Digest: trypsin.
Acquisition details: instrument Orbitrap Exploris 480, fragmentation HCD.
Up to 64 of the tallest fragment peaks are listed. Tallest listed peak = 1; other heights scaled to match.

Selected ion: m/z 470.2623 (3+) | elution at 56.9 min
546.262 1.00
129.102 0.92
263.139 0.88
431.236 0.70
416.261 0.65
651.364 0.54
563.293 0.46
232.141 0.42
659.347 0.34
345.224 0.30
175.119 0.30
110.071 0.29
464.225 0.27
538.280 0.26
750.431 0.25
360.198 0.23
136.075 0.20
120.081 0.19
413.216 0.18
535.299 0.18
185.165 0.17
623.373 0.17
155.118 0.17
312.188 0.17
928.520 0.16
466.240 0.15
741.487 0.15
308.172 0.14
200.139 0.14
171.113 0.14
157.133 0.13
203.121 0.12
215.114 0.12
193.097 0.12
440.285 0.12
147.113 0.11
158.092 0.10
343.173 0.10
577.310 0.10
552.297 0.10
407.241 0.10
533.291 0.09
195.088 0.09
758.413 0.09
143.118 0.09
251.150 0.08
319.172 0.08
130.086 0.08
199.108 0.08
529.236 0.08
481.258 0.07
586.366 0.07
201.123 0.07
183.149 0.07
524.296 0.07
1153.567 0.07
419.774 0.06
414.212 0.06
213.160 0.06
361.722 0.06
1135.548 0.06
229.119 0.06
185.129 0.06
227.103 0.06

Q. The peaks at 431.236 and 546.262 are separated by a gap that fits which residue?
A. The interval measures 115.026 and matches aspartate (D), residue mass 115.027.

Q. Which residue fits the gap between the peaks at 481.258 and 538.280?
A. The step is 57.022; glycine (G) has residue mass 57.021 and matches it.

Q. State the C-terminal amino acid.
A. R, arginine.

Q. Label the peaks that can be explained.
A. 175.119 [y1], 232.141 [y2], 360.198 [y3], 431.236 [y4], 546.262 [y5], 659.347 [y6], 758.413 [y7], 928.520 [y9], 533.291 [y10++], 481.258 [b4], 538.280 [b5], 651.364 [b6], 750.431 [b7], 158.092 [y1-NH3], 215.114 [y2-NH3], 343.173 [y3-NH3], 414.212 [y4-NH3], 529.236 [y5-NH3], 203.121 [a2], 623.373 [a6], 143.118 [internal GL-CO], 171.113 [internal GL], 185.165 [internal LV-CO], 195.088 [internal HG], 201.123 [internal LD-CO], 213.160 [internal LV], 229.119 [internal LD], 251.150 [internal IH], 308.172 [internal IHG], 407.241 [internal HGLV], 110.071 [Imm-H]

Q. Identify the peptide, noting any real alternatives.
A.
1) VMIHGLVLDAQGR - 0.99

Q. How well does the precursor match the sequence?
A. The theoretical value, m/z 470.2625, yields a relative error of -0.4 ppm.